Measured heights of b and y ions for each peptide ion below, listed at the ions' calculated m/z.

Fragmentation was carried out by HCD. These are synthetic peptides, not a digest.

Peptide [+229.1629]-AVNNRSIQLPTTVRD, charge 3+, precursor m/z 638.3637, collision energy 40
290.146; 105 <y2> | 301.207; 360 <b1> | 344.685; 93 <y6²⁺> | 389.214; 93 <y3> | 392.735; 349 <b5²⁺>
400.276; 279 <b2> | 436.251; 140 <b6²⁺> | 490.262; 128 <y4> | 492.793; 151 <b7²⁺> | 514.319; 267 <b3>
556.822; 918 <b8²⁺> | 591.310; 163 <y5> | 613.364; 698 <b9²⁺> | 628.362; 174 <b4> | 661.891; 93 <b10²⁺>
688.362; 1000 <y6> | 700.386; 81 <y12²⁺> | 712.415; 233 <b11²⁺> | 762.938; 209 <b12²⁺> | 801.446; 291 <y7>
806.942; 116 <y14²⁺> | 812.473; 174 <b13²⁺> | 871.495; 81 <b6> | 929.505; 267 <y8> | 1042.589; 116 <y9>
1112.637; 47 <b8> | 1129.621; 163 <y10>

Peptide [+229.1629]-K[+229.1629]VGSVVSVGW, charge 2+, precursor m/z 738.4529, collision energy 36
205.097; 110 <y1> | 262.119; 220 <y2> | 361.187; 10 <y3> | 465.313; 470 <b5²⁺> | 514.847; 610 <b6²⁺>
558.363; 1000 <b7²⁺> | 587.428; 110 <b1> | 607.897; 80 <b8²⁺> | 636.408; 170 <b9²⁺> | 686.497; 40 <b2>
743.518; 30 <b3> | 830.550; 140 <b4> | 929.618; 230 <b5> | 1028.687; 150 <b6> | 1115.719; 160 <b7>
1214.787; 30 <b8> | 1271.809; 30 <b9>

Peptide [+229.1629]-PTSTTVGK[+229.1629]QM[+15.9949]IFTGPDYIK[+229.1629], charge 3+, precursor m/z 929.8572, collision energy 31
376.276; 889 <y1> | 489.360; 222 <y2> | 615.877; 222 <b8²⁺> | 616.350; 111 <b4> | 652.423; 778 <y3>
679.906; 444 <b9²⁺> | 753.424; 444 <b10²⁺> | 809.966; 556 <b11²⁺> | 864.503; 444 <y5> | 883.500; 444 <b12²⁺>
921.524; 1000 <y6> | 934.024; 444 <b13²⁺> | 962.534; 222 <b14²⁺> | 986.553; 222 <y13²⁺> | 1022.572; 556 <y7>
1068.574; 444 <b16²⁺> | 1169.640; 444 <y8> | 1206.648; 222 <b18²⁺>

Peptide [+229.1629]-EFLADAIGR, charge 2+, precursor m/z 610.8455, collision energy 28
175.119; 150 <y1> | 232.140; 40 <y2> | 345.224; 20 <y3> | 359.213; 190 <b1> | 416.262; 1000 <y4>
506.281; 80 <b2> | 531.289; 30 <y5> | 602.326; 110 <y6> | 619.365; 80 <b3> | 690.402; 40 <b4>
715.410; 40 <y7> | 805.429; 500 <b5> | 862.478; 80 <y8> | 876.466; 100 <b6> | 989.551; 60 <b7>
1046.572; 40 <b8>

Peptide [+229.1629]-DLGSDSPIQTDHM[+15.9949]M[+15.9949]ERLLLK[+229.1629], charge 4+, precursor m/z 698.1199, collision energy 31
345.197; 43 <b1> | 376.276; 87 <y1> | 436.318; 43 <y5²⁺> | 458.281; 43 <b2> | 477.939; 130 <y9³⁺>
489.360; 87 <y2> | 515.303; 87 <b3> | 549.964; 87 <y11³⁺> | 574.357; 43 <y7²⁺> | 592.650; 87 <y12³⁺>
602.335; 87 <b4> | 647.875; 87 <y8²⁺> | 662.695; 261 <y14³⁺> | 691.706; 130 <y15³⁺> | 716.404; 217 <y9²⁺>
717.362; 565 <b5> | 773.918; 174 <y10²⁺> | 804.394; 1000 <b6> | 805.401; 304 <b19³⁺> | 824.442; 478 <y11²⁺>
888.471; 391 <y12²⁺> | 945.013; 87 <y13²⁺> | 993.539; 43 <y14²⁺> | 1014.531; 261 <b8> | 1142.589; 43 <b9>
1358.664; 43 <b11>

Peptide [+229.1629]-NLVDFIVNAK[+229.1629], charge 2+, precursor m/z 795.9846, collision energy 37
344.213; 670 <b1> | 376.276; 370 <y1> | 447.313; 300 <y2> | 457.297; 630 <b2> | 556.366; 360 <b3>
561.356; 500 <y3> | 660.424; 440 <y4> | 671.393; 1000 <b4> | 773.508; 190 <y5> | 818.461; 470 <b5>
920.577; 330 <y6> | 931.545; 340 <b6> | 1030.613; 160 <b7> | 1035.604; 240 <y7> | 1134.672; 130 <y8>
1144.656; 110 <b8> | 1215.693; 40 <b9> | 1247.756; 60 <y9>

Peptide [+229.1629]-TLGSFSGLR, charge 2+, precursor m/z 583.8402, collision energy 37
175.119; 1000 <y1> | 288.203; 60 <y2> | 331.218; 560 <b1> | 432.257; 120 <y4> | 444.302; 190 <b2>
501.323; 200 <b3> | 588.355; 570 <b4> | 723.378; 440 <y7> | 735.424; 320 <b5> | 822.456; 300 <b6>
836.462; 580 <y8> | 879.477; 880 <b7> | 992.561; 290 <b8>

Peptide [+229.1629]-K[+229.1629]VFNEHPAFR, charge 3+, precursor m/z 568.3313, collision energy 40
175.119; 1000 <y1> | 294.218; 220 <b1²⁺> | 322.187; 90 <y2> | 343.752; 170 <b2²⁺> | 393.224; 70 <y3>
417.286; 130 <b3²⁺> | 474.308; 280 <b4²⁺> | 490.277; 710 <y4> | 538.829; 670 <b5²⁺> | 587.428; 110 <b1>
607.358; 420 <b6²⁺> | 627.336; 320 <y5> | 655.885; 40 <b7²⁺> | 691.403; 50 <b8²⁺> | 870.422; 110 <y7>
947.608; 110 <b4> | 1017.490; 130 <y8> | 1076.651; 140 <b5> | 1116.558; 130 <y9>

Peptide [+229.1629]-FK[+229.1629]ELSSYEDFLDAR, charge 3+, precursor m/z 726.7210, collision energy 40
175.119; 320 <y1> | 246.156; 1000 <y2> | 361.183; 30 <y3> | 367.752; 30 <b2²⁺> | 377.239; 50 <b1>
432.273; 170 <b3²⁺> | 474.267; 10 <y4> | 488.815; 60 <b4²⁺> | 532.331; 70 <b5²⁺> | 575.847; 90 <b6²⁺>
621.336; 140 <y5> | 657.379; 30 <b7²⁺> | 721.900; 40 <b8²⁺> | 734.497; 10 <b2> | 736.362; 30 <y6>
779.414; 190 <b9²⁺> | 863.539; 20 <b3> | 865.405; 10 <y7> | 967.003; 10 <b12²⁺> | 1202.532; 20 <y10>

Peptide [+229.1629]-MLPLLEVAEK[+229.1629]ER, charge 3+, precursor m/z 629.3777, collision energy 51
175.119; 390 <y1> | 304.162; 30 <y2> | 331.213; 80 <y3²⁺> | 361.211; 1000 <b1> | 474.295; 990 <b2>
480.787; 20 <y6²⁺> | 571.348; 100 <b3> | 661.419; 50 <y3> | 684.432; 270 <b4> | 706.919; 20 <y10²⁺>
790.462; 40 <y4> | 797.516; 50 <b5> | 861.499; 60 <y5> | 926.558; 40 <b6> | 960.568; 60 <y6>
1025.627; 10 <b7> | 1089.610; 40 <y7> | 1202.694; 30 <y8> | 1315.778; 10 <y9> | 1412.831; 30 <y10>

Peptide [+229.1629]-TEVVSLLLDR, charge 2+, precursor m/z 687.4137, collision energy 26
175.119; 1000 <y1> | 290.146; 40 <y2> | 331.218; 120 <b1> | 403.230; 20 <y3> | 460.260; 220 <b2>
516.314; 30 <y4> | 559.329; 140 <b3> | 629.398; 30 <y5> | 658.397; 170 <b4> | 716.430; 80 <y6>
745.429; 90 <b5> | 815.499; 120 <y7> | 858.513; 180 <b6> | 914.567; 150 <y8> | 971.597; 200 <b7>
1043.609; 100 <y9> | 1084.682; 70 <b8> | 1199.708; 580 <b9>

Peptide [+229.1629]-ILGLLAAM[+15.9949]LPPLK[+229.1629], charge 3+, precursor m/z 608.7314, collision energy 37
293.710; 240 <y3²⁺> | 342.236; 680 <y4²⁺> | 343.254; 50 <b1> | 376.276; 230 <y1> | 456.338; 40 <b2>
489.360; 120 <y2> | 513.360; 80 <b3> | 586.413; 530 <y3> | 626.444; 390 <b4> | 683.465; 1000 <y4>
739.528; 380 <b5> | 796.549; 50 <y5> | 810.565; 310 <b6> | 881.602; 300 <b7> | 1028.638; 180 <b8>
1141.722; 40 <b9>

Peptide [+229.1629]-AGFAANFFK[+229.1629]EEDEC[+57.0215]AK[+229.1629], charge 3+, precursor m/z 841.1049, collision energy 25
120.081; 40 <immonium F> | 301.207; 120 <b1> | 358.229; 60 <b2> | 376.276; 110 <y1> | 447.313; 70 <y2>
505.297; 60 <b3> | 576.334; 80 <b4> | 607.344; 110 <y3> | 647.371; 80 <b5> | 706.908; 120 <b9²⁺>
733.882; 70 <y8²⁺> | 736.386; 670 <y4> | 761.414; 60 <b6> | 771.429; 160 <b10²⁺> | 807.416; 90 <y9²⁺>
835.951; 170 <b11²⁺> | 851.413; 160 <y5> | 880.950; 70 <y10²⁺> | 893.464; 1000 <b12²⁺> | 908.483; 40 <b7>
937.972; 70 <y11²⁺> | 957.986; 160 <b13²⁺> | 973.490; 130 <y12²⁺> | 980.456; 100 <y6> | 1009.009; 170 <y13²⁺>
1038.001; 70 <b14²⁺> | 1055.551; 50 <b8> | 1082.543; 70 <y14²⁺> | 1109.498; 70 <y7> | 1111.054; 190 <y15²⁺>